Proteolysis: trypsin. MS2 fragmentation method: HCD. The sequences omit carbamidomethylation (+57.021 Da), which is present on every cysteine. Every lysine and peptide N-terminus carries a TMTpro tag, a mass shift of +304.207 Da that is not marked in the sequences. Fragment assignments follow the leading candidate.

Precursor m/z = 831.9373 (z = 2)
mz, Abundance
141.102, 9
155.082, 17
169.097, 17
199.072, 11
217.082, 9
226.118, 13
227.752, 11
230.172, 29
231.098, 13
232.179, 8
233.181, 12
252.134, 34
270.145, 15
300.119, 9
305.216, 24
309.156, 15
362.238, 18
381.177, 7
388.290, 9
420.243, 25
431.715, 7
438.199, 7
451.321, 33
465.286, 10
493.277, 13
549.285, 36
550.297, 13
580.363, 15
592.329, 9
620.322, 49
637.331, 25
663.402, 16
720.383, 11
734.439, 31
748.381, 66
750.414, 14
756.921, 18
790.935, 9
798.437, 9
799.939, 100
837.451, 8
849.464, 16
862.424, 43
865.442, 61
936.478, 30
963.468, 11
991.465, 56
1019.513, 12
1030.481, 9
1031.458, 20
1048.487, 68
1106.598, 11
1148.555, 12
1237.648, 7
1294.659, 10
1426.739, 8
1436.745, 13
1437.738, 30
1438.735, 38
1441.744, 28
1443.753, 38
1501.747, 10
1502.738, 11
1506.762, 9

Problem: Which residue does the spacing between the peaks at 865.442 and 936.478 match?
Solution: The gap amounts to 71.036; the matching residue is alanine (A) at residue mass 71.037.

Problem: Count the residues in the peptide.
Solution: It contains 10 residues.

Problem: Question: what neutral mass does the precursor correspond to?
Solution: The m/z less the proton mass (1.00728), all multiplied by 2, is 1661.860 Da.

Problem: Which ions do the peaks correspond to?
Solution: tag ion (305.22) | b1 (362.24) | y1 (451.32) | a2 (465.29) | b2 (493.28) | b3 (550.30) | y2 (580.36) | b4 (637.33) | y3-64 (663.40) | y4-64 (734.44) | b5 (750.41) | y4 (798.44) | precursor-64^2 (799.94) | a6 (837.45) | y5-64 (849.46) | b6 (865.44) | b7 (936.48) | b8-64 (1019.51) | y8-64 (1106.60) | b9-64 (1148.56) | y9-64 (1237.65)

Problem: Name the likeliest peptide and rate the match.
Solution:
1. GMGSLDAM[+15.9949]EK | 0.99

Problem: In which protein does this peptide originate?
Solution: Inosine-5'-monophosphate dehydrogenase 1 (IMPDH1, P20839), residues 413 to 422.